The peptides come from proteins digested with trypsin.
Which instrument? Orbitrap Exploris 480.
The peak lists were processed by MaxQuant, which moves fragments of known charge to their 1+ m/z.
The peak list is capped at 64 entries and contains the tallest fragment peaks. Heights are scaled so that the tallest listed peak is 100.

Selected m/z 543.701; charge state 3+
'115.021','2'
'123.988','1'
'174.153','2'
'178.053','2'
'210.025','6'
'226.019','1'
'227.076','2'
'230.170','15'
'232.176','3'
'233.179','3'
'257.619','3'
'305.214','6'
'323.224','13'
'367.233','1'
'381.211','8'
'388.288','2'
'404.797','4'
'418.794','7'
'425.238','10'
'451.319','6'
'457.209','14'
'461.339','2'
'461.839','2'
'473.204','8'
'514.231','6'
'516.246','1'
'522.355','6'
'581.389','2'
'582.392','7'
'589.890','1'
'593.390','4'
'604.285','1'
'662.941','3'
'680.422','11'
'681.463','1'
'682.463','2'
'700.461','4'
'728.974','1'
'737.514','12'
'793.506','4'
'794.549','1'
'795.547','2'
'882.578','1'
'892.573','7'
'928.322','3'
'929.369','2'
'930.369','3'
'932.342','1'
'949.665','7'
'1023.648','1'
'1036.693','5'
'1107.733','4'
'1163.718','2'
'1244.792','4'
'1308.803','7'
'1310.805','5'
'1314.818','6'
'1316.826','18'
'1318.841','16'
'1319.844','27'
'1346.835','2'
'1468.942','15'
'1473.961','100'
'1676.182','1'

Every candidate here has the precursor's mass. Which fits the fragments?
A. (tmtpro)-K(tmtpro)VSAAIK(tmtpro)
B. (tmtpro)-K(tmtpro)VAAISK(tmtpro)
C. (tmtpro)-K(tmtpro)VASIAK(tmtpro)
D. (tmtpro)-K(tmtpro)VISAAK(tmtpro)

Answer: D
b and y ions matched to peaks: 6 for A, 6 for B, 8 for C and 12 for D.

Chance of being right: 99%
Peak labels:
737.514  b1
680.422  y4
949.665  b3
418.794  b2++
892.573  y6
451.319  y1
305.214  cleaved tag
522.355  y2
1036.693  b4
593.390  y3
793.506  y5
1107.733  b5
589.890  b6++